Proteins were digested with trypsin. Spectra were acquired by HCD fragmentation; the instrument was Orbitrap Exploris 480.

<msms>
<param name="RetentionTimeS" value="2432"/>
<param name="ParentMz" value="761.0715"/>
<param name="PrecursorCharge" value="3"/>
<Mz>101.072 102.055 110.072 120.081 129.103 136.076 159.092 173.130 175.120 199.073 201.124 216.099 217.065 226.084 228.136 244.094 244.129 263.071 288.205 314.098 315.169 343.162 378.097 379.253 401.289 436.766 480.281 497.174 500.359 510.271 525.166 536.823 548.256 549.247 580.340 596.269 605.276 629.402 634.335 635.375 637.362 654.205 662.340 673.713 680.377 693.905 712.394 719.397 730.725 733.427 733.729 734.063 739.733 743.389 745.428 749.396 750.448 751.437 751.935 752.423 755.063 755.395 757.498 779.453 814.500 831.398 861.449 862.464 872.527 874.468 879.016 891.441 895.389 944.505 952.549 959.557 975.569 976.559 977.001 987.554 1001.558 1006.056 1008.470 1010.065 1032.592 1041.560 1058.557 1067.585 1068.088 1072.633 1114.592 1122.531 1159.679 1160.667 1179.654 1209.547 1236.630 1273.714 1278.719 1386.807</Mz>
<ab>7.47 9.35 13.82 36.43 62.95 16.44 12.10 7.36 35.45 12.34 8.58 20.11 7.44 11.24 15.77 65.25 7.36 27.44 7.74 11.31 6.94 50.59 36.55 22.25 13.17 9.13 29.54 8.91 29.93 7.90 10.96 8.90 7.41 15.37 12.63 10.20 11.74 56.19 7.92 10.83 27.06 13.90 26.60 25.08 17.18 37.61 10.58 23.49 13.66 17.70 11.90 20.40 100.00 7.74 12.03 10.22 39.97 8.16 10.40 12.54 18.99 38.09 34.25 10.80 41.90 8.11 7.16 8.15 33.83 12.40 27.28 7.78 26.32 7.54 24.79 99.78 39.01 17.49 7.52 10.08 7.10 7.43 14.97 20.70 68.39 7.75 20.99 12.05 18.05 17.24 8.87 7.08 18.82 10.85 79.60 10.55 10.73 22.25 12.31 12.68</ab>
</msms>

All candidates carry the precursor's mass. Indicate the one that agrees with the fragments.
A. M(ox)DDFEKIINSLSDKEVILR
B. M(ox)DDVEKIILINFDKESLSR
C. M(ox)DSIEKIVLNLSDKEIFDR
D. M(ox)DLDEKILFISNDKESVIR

Choose A, M(ox)DDFEKIINSLSDKEVILR. Match counts for b and y ions: 34 for A, 7 for B, 6 for C and 5 for D.

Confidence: confident, 99%
Identified fragments:
imm. E: 102.055
imm. F: 120.081
internal SL-CO: 173.130
y1: 175.120
b2-CH4SO: 199.073
internal SL: 201.124
internal IN: 228.136
internal DK: 244.129
b2: 263.071
y2: 288.205
b3-CH4SO: 314.098
internal INS: 315.169
b3: 378.097
y6++: 379.253
y3: 401.289
y7++: 436.766
y8++: 480.281
a4: 497.174
y4: 500.359
b4: 525.166
y9++: 536.823
y10++: 580.340
b10-H2O++: 596.269
b10++: 605.276
y5: 629.402
y11++: 637.362
b5: 654.205
y17+++: 673.713
y12++: 693.905
parent-CH4SO+++: 739.733
y13++: 750.448
parent-H2O+++: 755.063
parent-NH3+++: 755.395
y6: 757.498
y14++: 814.500
y7: 872.527
y15++: 879.016
b7: 895.389
y16++: 952.549
y8: 959.557
y17-NH3++: 1001.558
b8: 1008.470
y17++: 1010.065
y18++: 1067.585
y18++ M+1: 1068.088
y9: 1072.633
b9: 1122.531
y10: 1159.679
b10: 1209.547
y11: 1273.714
y12: 1386.807
Probably mixed in: NEVFGPVVAVFSTR [z=2] - b2 244.094, b3 343.162, y4 510.271, y6 680.377, y9 975.569, y10 1032.592, y11 1179.654, y12 1278.719